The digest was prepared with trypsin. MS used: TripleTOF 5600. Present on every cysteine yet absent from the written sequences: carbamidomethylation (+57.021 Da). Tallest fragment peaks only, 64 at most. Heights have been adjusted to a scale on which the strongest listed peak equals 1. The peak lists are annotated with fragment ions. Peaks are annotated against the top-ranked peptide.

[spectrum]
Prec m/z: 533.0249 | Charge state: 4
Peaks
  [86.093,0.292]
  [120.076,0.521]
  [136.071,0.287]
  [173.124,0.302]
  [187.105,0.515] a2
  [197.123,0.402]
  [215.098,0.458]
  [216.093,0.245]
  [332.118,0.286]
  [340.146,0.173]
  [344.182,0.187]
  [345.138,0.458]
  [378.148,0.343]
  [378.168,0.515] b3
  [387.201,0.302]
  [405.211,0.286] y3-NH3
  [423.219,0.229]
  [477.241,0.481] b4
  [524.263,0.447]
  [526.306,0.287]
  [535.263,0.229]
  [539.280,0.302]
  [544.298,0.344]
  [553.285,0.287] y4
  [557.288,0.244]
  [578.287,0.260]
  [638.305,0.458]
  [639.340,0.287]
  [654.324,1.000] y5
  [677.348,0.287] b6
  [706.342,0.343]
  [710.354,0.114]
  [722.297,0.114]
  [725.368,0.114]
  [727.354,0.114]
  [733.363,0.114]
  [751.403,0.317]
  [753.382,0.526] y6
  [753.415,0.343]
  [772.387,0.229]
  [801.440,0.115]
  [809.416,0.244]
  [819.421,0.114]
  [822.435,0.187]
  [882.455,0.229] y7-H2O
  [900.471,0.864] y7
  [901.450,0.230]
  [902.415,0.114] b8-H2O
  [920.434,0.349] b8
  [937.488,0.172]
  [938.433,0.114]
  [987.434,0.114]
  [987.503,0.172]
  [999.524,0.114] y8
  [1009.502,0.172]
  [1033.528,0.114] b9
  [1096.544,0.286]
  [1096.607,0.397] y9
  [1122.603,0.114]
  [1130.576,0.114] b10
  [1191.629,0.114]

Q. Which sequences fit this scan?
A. DVYVVTDQIPVFVTMFQK, confident, 99%

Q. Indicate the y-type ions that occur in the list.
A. y4, y5, y6, y7, y8 and y9.

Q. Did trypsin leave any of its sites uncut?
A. None.